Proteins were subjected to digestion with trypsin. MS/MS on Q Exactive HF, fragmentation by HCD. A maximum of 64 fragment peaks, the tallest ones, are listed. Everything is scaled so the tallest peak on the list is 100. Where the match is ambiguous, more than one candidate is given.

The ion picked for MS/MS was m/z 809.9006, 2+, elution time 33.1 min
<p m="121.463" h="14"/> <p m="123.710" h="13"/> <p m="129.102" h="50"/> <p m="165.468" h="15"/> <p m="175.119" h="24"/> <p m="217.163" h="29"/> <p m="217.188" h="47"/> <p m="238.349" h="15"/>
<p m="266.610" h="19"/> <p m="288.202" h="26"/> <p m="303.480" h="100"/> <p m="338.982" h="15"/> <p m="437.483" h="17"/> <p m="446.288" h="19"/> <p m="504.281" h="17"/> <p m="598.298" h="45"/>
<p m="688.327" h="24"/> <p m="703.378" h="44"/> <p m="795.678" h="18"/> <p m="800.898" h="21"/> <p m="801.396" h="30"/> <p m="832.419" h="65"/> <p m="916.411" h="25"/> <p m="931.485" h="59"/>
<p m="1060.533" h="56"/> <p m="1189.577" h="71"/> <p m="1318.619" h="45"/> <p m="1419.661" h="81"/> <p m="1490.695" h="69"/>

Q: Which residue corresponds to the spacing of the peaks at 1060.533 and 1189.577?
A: For a gap of 129.044, the match is glutamate (E), with residue mass 129.043.

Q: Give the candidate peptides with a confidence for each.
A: KATEEEVEQASELR (prob. 0.99)

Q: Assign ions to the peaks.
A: y1+ (175.119) | y2+ (288.202) | y4+ (504.281) | y6+ (703.378) | y7+ (832.419) | y8+ (931.485) | y9+ (1060.533) | y10+ (1189.577) | y11+ (1318.619) | y12+ (1419.661) | y13+ (1490.695) | b6+ (688.327) | b8+ (916.411) | p-H2O++ (800.898) | p-NH3++ (801.396)

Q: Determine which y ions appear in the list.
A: y1, y2, y4, y6, y7, y8, y9, y10, y11, y12 and y13.